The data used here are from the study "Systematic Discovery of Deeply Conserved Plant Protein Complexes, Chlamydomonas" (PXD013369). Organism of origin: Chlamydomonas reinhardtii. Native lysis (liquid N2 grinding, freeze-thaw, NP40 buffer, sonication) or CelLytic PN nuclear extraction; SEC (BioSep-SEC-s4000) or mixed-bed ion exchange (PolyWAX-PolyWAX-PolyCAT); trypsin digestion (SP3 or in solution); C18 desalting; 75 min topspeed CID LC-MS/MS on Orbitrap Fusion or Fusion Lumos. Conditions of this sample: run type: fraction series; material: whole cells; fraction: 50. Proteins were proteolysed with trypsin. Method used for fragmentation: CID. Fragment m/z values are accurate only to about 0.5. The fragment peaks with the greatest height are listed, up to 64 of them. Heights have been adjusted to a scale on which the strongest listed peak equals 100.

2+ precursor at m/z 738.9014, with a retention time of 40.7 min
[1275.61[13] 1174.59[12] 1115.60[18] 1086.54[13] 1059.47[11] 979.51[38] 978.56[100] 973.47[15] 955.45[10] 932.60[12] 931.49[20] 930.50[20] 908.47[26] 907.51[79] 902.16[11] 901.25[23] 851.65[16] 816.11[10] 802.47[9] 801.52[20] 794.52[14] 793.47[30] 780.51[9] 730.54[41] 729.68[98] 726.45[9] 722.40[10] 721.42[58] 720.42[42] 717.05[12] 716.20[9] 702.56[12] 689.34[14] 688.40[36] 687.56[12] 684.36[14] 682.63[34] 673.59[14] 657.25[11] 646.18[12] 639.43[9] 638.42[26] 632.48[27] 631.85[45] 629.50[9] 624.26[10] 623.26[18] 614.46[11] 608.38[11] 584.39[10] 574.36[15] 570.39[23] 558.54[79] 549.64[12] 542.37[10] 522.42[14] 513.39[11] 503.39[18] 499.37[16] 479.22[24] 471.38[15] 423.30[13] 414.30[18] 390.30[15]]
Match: ITFHANGTIYALR (confidence 99%)
Modified residues: none; Share of listed intensity explained: 47%; Bond coverage: 7 of 12; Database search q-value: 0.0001; Order taken from the database: G7-I9, Y10-R13
Fragment matches: a4 at 471.38, b4 at 499.37, y4 at 522.42, a5 at 542.37, y10^2 at 558.54, b5 at 570.39, y11^2 at 631.85, y12^2 at 682.63, b6 at 684.36, prec-18^2 at 729.68, y7 at 793.47, y7 iso1 at 794.52, y8 at 907.51, y8 iso1 at 908.47, b9 at 955.45, y9 at 978.56, y9 iso1 at 979.51, y10 at 1115.60